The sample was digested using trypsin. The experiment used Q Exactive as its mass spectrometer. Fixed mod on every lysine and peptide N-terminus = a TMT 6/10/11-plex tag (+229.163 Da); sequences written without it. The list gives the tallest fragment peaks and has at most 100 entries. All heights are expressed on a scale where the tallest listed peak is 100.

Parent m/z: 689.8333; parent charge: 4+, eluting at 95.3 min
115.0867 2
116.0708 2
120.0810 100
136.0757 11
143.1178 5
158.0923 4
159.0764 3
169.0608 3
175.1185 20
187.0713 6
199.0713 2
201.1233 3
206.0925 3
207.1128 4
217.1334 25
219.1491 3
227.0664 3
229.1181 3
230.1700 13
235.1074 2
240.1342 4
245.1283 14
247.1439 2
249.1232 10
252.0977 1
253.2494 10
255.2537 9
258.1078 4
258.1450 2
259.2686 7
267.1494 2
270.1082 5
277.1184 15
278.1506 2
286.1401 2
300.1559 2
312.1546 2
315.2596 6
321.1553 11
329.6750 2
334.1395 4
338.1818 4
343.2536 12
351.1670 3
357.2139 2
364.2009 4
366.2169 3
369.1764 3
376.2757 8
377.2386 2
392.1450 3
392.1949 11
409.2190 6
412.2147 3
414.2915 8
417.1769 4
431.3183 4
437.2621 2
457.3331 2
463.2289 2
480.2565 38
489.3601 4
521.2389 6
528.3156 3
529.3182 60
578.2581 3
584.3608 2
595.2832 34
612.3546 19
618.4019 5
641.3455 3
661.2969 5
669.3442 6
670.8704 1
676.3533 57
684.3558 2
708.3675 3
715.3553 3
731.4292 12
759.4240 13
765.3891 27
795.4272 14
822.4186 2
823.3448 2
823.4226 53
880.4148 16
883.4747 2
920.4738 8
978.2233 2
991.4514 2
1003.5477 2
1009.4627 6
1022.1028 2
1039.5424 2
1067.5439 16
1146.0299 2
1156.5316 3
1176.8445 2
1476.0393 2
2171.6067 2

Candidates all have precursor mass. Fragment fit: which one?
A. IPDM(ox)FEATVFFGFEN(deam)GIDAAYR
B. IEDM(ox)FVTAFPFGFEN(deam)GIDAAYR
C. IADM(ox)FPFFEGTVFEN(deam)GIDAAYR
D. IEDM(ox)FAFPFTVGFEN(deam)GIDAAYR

Option C. Totals of matched b and y ions: 11 for A, 11 for B, 17 for C and 11 for D.

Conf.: 0.99
Annotated peaks:
175.1185  y1
338.1818  y2
409.2190  y3
480.2565  y4
595.2832  y5
708.3675  y6
765.3891  y7
880.4148  y8
1009.4627  y9
1156.5316  y10
343.2536  b1
414.2915  b2
529.3182  b3
676.3533  b4
823.4226  b5
920.4738  b6
1067.5439  b7
158.0923  y1-NH3
321.1553  y2-NH3
392.1949  y3-NH3
463.2289  y4-NH3
578.2581  y5-NH3
991.4514  y9-H2O
612.3546  b4-CH4SO
759.4240  b5-CH4SO
1003.5477  b7-CH4SO
315.2596  a1
795.4272  a5
1039.5424  a7
159.0764  internal GT
187.0713  internal AD
201.1233  internal TV
207.1128  internal AY-CO
217.1334  internal FP-CO
219.1491  internal VF-CO
229.1181  internal ID
235.1074  internal AY
240.1342  internal GTV-H2O
245.1283  internal FP
247.1439  internal VF
249.1232  internal FE-CO
258.1078  internal DAA
258.1450  internal GTV
277.1184  internal FE
286.1401  internal N(deam)GI
300.1559  internal IDA
334.1395  internal FEG
392.1450  internal FEN(deam)
521.2389  internal PFFE
120.0810  imm F
136.0757  imm Y
230.1700  intact tag